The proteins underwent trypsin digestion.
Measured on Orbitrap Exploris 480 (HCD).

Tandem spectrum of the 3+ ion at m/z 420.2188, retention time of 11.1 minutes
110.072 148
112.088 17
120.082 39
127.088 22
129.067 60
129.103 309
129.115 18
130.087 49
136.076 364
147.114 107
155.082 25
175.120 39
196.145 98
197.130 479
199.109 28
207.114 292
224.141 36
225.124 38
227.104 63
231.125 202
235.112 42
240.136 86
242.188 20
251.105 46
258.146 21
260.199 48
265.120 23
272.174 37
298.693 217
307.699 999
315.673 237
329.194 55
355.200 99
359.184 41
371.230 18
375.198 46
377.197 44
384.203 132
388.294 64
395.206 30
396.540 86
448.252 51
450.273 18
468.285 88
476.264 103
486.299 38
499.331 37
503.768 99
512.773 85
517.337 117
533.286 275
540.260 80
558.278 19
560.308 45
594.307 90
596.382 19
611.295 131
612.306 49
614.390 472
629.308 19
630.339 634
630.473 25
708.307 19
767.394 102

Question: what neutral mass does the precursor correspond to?
1257.635 Da = 3 × (m/z − 1.00728).

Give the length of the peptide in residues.
11 residues in total.

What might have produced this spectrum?
AYEKHPGFGPR - confident, 99%

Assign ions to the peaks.
ion	m/z
imm(H)	110.072
imm(R-NH3)	112.088
imm(F)	120.082
imm(R)	129.115
imm(Y)	136.076
y1	175.120
a2	207.114
b2	235.112
y2	272.174
y6 2+	315.673
y3	329.194
int(EKH-H2O)	377.197
y7 2+	384.203
int(EKH)	395.206
y10 3+	396.540
y8 2+	448.252
y4	476.264
y9-H2O 2+	503.768
y9 2+	512.773
y5	533.286
y10 2+	594.307
b5-H2O	611.295
b5	629.308
y6	630.339
y7	767.394